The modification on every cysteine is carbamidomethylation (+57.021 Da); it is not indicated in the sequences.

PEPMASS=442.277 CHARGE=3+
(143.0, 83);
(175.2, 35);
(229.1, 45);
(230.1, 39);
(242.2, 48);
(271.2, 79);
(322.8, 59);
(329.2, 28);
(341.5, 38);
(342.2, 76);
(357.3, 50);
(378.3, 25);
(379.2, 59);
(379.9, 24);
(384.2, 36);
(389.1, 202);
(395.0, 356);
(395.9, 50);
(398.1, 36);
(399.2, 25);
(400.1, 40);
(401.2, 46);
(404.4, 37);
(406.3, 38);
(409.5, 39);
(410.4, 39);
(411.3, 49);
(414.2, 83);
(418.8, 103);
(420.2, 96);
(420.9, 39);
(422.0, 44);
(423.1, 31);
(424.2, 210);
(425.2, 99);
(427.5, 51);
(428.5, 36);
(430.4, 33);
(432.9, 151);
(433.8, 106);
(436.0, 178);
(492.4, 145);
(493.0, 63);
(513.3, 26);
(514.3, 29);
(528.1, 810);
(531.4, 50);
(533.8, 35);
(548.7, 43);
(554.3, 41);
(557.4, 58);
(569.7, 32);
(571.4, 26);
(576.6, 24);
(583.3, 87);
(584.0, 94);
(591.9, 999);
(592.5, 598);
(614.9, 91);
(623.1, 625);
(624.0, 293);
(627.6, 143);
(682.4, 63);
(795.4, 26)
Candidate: AAQALLLAELRR - high, 99%
PTMs: none | Monoisotopic mass: 1323.7987 Da | Intensity explained: 42% | Cleavages seen: 7 of 11 | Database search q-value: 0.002 | Order taken from the database: L7-R11
Ion assignments: 143.0 is b2, 175.2 is y1, 271.2 is b3, 342.2 is b4, 379.2 is y6++, 395.0 is y10+++, 418.8 is y11+++, 436.0 is y7++, 492.4 is y8++, 528.1 is y9++, 591.9 is y10++, 627.6 is y11++

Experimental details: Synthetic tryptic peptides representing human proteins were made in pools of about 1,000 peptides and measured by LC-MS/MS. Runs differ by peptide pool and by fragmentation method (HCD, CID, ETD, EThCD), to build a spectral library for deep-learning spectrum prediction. Recorded for this sample: run type: standard; material: synthetic tryptic peptide pool. Precursors were fragmented using CID; instrument: Orbitrap Fusion ETD. Fragment tolerance: 0.5 m/z. The sample consists of synthetic peptides.